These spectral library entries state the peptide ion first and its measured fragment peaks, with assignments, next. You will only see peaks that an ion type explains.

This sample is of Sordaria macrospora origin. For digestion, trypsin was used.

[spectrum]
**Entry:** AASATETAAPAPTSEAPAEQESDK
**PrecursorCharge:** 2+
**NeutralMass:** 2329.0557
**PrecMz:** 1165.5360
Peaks
283.1400/3.1 [b4-H2O]
349.1732/3.3 [y3]
384.1870/3.9 [b5-H2O]
385.1754/2.5 [int(SEAP)]
402.1987/2.8 [b5]
426.1999/3.0 [int(PAEQ)]
478.2159/3.1 [y4]
486.2209/2.3 [int(PTSEA)]
513.2299/6.6 [b6-H2O]
531.2442/2.8 [b6]
589.2528/2.4 [y5-NH3]
606.2732/4.6 [y5]
614.2788/18.9 [b7-H2O]
632.2844/6.7 [b7]
685.3141/26.2 [b8-H2O]
703.3252/12.3 [b8]
735.3160/3.1 [y6]
756.3516/16.9 [b9-H2O]
774.3639/9.7 [b9]
885.3923/3.1 [y8-H2O]
903.4042/40.6 [y8]
974.4435/17.7 [y9]
1103.4939/3.2 [y10]
1190.5187/7.3 [y11]
1388.6201/40.8 [y13]
1459.6401/2.7 [y14]
1538.6875/6.7 [y15-H2O]
1556.7018/100.0 [y15]
1627.7440/20.5 [y16]
1799.8186/2.5 [y18]
1800.8076/4.4 [y18 13C]
Confidence: 99%

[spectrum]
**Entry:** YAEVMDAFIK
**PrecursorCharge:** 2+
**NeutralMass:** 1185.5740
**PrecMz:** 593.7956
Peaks
84.0812/3.1 [imm K-NH3]
86.0972/21.1 [imm L/I]
102.0553/4.3 [imm E]
104.0535/4.0 [imm M]
120.0813/3.6 [imm F]
129.1026/4.0 [y1-H2O]
130.0865/3.2 [y1-NH3]
136.0757/100.0 [imm Y]
147.1128/9.1 [y1]
159.0771/3.1 [int(DA-CO)]
173.0927/2.8 [int(AE-CO)]
187.0721/6.8 [int(DA)]
201.0877/6.9 [int(AE)]
201.1234/4.9 [int(EV-CO)]
207.1131/82.2 [a2]
229.1197/3.4 [int(EV)]
235.1079/51.4 [b2]
247.0759/3.4 [int(MD)]
260.1974/9.9 [y2]
300.1558/3.4 [int(AEV)]
318.1128/6.3 [int(MDA)]
334.1391/6.0 [int(DAF)]
346.1425/1.8 [b3-H2O]
364.1510/16.3 [b3]
407.2657/10.2 [y3]
417.1800/2.8 [int(VMDA)]
447.2252/3.3 [int(DAFI)]
465.1793/6.9 [int(MDAF)]
478.3027/17.9 [y4]
724.3698/34.9 [y6]
823.4373/29.1 [y7]
934.4665/7.1 [y8-H2O]
952.4815/36.7 [y8]
1023.5184/18.6 [y9]
Confidence: 99%

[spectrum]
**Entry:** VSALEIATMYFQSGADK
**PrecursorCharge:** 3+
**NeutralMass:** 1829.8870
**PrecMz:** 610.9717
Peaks
129.1021/9.5 [y1-H2O]
130.0862/4.1 [y1-NH3]
136.0756/92.2 [imm Y]
147.1129/12.2 [y1]
157.1335/7.6 [int(AL-CO)]
159.1127/11.5 [a2]
169.0971/10.7 [b2-H2O]
185.1282/13.6 [int(AL)]
187.1078/11.0 [b2]
205.1010/8.6 [int(TM-CO)]
215.1386/7.9 [int(LE-CO)]
233.0954/3.7 [int(TM)]
240.1345/15.7 [b3-H2O]
243.1338/18.4 [int(LE)]
258.1454/8.7 [b3]
262.1397/16.5 [y2]
272.1605/8.9 [int(SAL)]
276.1338/10.5 [int(FQ)]
283.1449/13.5 [int(YF-CO)]
311.1383/6.4 [int(YF)]
314.1714/11.6 [int(ALE)]
333.1761/7.1 [y3]
356.2179/3.7 [int(LEI)]
371.2296/3.4 [b4]
390.2001/22.3 [y4]
401.2026/20.6 [int(SALE)]
477.2305/75.9 [y5]
500.2709/15.6 [b5]
587.2759/10.7 [y6-H2O]
588.2632/40.8 [y6-NH3]
595.3427/4.1 [b6-H2O]
605.2897/42.0 [y6]
752.3595/100.0 [y7]
767.4291/18.8 [b8-H2O]
915.4208/81.9 [y8]
1046.4624/16.5 [y9]
1201.5215/10.8 [y11-NH3]
1218.5471/8.2 [y11]
Confidence: 99%

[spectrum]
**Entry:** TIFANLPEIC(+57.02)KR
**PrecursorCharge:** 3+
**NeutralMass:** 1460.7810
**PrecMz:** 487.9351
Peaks
120.0810/19.2 [imm F]
175.1188/4.9 [y1]
186.0874/6.6 [int(AN)]
187.1442/82.7 [a2]
191.1177/7.1 [int(FA-CO)]
200.1394/7.8 [int(NL-CO)]
215.1393/11.0 [b2]
219.1128/11.2 [int(FA)]
227.1026/2.2 [int(PE)]
228.1348/1.6 [int(NL)]
299.1717/1.5 [int(ANL)]
333.1553/30.2 [int(FAN)]
401.7151/15.1 [y6 2+]
446.2400/3.0 [int(IFAN)]
458.2555/3.5 [y7 2+]
463.2453/4.8 [y3]
515.2784/1.8 [y8 2+]
542.2825/1.4 [y9-NH3 2+]
550.7980/4.3 [y9 2+]
576.3279/7.0 [y4]
628.3109/1.4 [int(PEIC(+57.02)K)]
705.3712/4.2 [y5]
785.4014/3.1 [y6-NH3]
802.4247/100.0 [y6]
915.5089/7.4 [y7]
1012.5197/1.8 [y8-NH3]
1029.5480/7.6 [y8]
1100.5918/1.3 [y9]
1247.6597/10.2 [y10]
Confidence: 99%

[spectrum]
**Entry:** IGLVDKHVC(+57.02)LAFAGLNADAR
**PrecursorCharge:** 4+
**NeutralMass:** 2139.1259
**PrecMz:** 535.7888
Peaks
158.0922/9.1 [y1-NH3]
171.1126/14.6 [b2]
175.1187/14.2 [y1]
186.0873/4.0 [int(NA)]
191.1173/5.4 [int(AF-CO)]
219.1126/6.0 [int(AF)]
228.1344/3.1 [int(LN)]
246.1554/100.0 [y2]
274.1217/3.5 [int(C(+57.02)L)]
276.1334/3.0 [int(FAG)]
284.1961/16.0 [b3]
344.1547/3.3 [y3-NH3]
355.2698/5.3 [a4]
361.1814/23.5 [y3]
383.2644/2.6 [b4]
432.2196/28.0 [y4]
498.2905/4.0 [b5]
529.2352/28.5 [y5-NH3]
546.2626/88.6 [y5]
642.3206/3.5 [y6-NH3]
659.3463/6.0 [y6]
668.3652/3.2 [b12-H2O 2+]
699.3412/14.9 [y7-NH3]
716.3670/11.2 [y7]
745.4302/2.6 [b7-H2O]
862.5081/2.8 [b8]
1135.6288/13.5 [b10]
1325.7411/9.4 [a12]
1353.7306/20.0 [b12]
1424.7649/3.5 [b13]
Confidence: 99%

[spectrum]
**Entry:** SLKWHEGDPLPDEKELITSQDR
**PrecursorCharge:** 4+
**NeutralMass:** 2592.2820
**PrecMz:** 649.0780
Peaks
185.0927/3.0 [int(DP-CO)]
201.1233/10.2 [b2]
211.1442/6.0 [int(PL)]
213.0870/14.1 [int(DP)]
215.1402/3.1 [int(IT)]
243.1340/2.6 [int(EL)]
290.1448/2.3 [y2]
324.1428/4.8 [int(WH)]
342.1282/16.7 [int(PDE)]
418.2021/4.8 [y3]
439.1562/8.4 [int(HEGD)]
470.2241/10.3 [int(PDEK)]
477.5756/2.4 [y12 3+]
505.2374/28.2 [y4]
515.2940/3.0 [b4]
582.2894/12.0 [b10 2+]
599.2642/11.7 [int(PDEKE)]
606.2839/95.1 [y5]
609.8122/3.7 [y10 2+]
652.3520/11.1 [b5]
667.3322/4.2 [y11 2+]
707.3506/6.0 [y12-NH3 2+]
712.3481/18.1 [int(PDEKEL)]
719.3685/62.8 [y6]
832.4539/38.2 [y7]
935.4464/22.2 [b8-H2O]
953.4493/66.6 [b8]
961.4995/37.7 [y8]
962.4867/17.0 [y17-H2O 2+]
1050.4908/8.0 [b9]
1089.5836/11.1 [y9]
1135.5889/10.4 [a10]
1163.5759/15.3 [b10]
1430.6993/100.0 [y12]
1640.8304/12.2 [y14]
Confidence: 99%